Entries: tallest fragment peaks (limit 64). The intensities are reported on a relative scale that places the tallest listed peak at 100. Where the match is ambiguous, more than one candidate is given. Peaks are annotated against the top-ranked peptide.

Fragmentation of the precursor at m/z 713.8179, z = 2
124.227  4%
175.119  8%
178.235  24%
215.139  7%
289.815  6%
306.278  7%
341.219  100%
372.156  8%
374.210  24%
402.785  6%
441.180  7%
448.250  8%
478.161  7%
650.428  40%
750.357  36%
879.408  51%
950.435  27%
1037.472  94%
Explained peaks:
* 175.119 = y1
* 448.250 = y4
* 750.357 = y7
* 879.408 = y8
* 950.435 = y9
* 1037.472 = y10
* 372.156 = b3-H2O
* 215.139 = a2
Top candidate: ELM[+15.9949]SAEC[+57.0215]AASVSR
Conf.: 99%
Modifications: oxidation on M3 and carbamidomethylation on C7; Chemical formula: C55H95N17O23S2; Theoretical neutral mass: 1425.6228 Da; Precursor mass error: -1.1 ppm; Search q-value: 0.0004; Protein: Uncharacterized protein LOC113501747 (LOC113501747, A0A7E5WDM5); Residues: 485-497; Protein's organism: Trichoplusia ni

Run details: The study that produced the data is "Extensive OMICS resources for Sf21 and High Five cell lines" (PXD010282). Organisms in this study: Spodoptera frugiperda and Trichoplusia ni. Conditions of this sample: strain: High Five; material: cells; extract: tryptic peptides, high pH reversed-phase prefractionated; method: MaxQuant Andromeda peak list, HCD FTMS. Enzyme used for proteolysis: trypsin. Peaks come from MaxQuant's processed lists, in which most multiply charged fragments are given as 1+.